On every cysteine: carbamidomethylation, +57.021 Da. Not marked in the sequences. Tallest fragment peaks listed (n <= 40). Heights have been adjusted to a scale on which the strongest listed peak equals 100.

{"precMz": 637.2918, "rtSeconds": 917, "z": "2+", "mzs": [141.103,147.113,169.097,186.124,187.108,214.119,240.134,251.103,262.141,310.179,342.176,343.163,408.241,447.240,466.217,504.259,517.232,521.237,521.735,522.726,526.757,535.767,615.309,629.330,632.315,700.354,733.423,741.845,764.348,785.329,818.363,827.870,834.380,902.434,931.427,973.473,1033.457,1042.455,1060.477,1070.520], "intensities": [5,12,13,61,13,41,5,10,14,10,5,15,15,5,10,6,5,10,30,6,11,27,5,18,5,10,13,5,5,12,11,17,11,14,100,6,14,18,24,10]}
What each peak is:
y1 +K	147.113
y2 +Y	310.179
y3 +H	447.240
y4 +G	504.259
y5 +Q	632.315
y7 +SD	834.380
y8 +P	931.427
y8^2+	466.217
y9 +Q(deam)	1060.477
b2 +NV	214.119
b3 +Q(deam)	343.163
y9-H2O	1042.455
y9-H2O^2+	521.735
a2	186.124
Peptide call: NVQ(deam)PSDQGHYK
Confidence: very strong
Monoisotopic mass: 1272.5735 Da
Bond coverage: 8 of 10
From protein: Prostaglandin F2 receptor negative regulator (PTGFRN, Q9P2B2)
Protein positions: 108-118
Order not shown by the fragments: N1-V2, S5-D6

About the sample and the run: Material from Homo sapiens was analysed. Experimental condition: strain: HEK293T; material: virus-like particles; genotype: GAG-unrelated bait (control). Digested with trypsin. Fragmentation by HCD.